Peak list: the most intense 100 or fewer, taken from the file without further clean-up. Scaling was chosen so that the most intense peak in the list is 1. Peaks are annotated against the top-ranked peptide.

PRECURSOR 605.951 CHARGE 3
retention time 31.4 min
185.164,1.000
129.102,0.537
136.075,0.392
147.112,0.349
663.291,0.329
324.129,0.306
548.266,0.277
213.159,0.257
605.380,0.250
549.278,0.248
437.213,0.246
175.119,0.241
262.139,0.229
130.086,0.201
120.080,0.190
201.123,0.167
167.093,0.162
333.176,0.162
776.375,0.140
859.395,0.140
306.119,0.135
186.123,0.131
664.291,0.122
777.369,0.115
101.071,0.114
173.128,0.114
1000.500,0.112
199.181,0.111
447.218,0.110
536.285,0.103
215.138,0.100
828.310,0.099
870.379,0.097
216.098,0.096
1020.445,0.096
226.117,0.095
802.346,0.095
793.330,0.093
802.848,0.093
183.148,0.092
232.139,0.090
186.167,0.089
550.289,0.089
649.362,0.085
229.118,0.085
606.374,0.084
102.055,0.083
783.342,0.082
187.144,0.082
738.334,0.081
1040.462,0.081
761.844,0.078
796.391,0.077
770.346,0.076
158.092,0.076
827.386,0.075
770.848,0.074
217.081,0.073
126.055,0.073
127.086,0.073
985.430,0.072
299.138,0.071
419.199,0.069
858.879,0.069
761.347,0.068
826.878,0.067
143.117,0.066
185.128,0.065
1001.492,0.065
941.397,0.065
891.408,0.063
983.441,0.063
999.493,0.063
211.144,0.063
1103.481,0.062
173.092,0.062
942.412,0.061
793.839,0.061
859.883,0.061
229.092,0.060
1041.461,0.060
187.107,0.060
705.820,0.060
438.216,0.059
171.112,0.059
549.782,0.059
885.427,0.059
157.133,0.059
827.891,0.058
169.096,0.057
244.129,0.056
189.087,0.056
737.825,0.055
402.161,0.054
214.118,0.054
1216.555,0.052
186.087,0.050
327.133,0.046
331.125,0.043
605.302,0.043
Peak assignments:
mz,ion
102.055,immonium E
129.102,y1-H2O
130.086,y1-NH3
147.112,y1
167.093,y3²⁺
185.164,a2
186.167,a2 M+1
213.159,b2
244.129,y2-H2O
262.139,y2
331.125,internal DTN
333.176,y3
402.161,internal DTNA
419.199,internal IEH(+57.02)-H2O
437.213,internal IEH(+57.02)
438.216,internal IEH(+57.02) M+1
447.218,y4
536.285,b4
548.266,y5
649.362,b5
663.291,y6
664.291,y6 M+1
737.825,y12²⁺
770.346,y13-CH4SO²⁺
770.848,y13-CH4SO²⁺ M+1
776.375,y7
802.346,y13²⁺
802.848,y13²⁺ M+1
891.408,y8
1020.445,y9
1040.462,b8
1041.461,b8 M+1
1103.481,y10-CH4SO
Suggested sequence: VIEH(+57.02)IM(+15.99)EDLDTNADK
How sure: 0.85
Runners-up: none
PTMs: carbamidomethylation on H4 and oxidation on M6; Backbone bonds with an ion: 13 of 14; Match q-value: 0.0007; Neutral mass: 1814.831 Da; Residues whose order the peaks leave open: V1-I2

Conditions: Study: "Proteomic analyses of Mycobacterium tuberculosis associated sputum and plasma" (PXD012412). Species listed for the study: Mycobacterium tuberculosis and Homo sapiens. Sample details: extract: FASP tryptic digest. The protease here was trypsin. MS instrument: Q Exactive | fragmentation: HCD.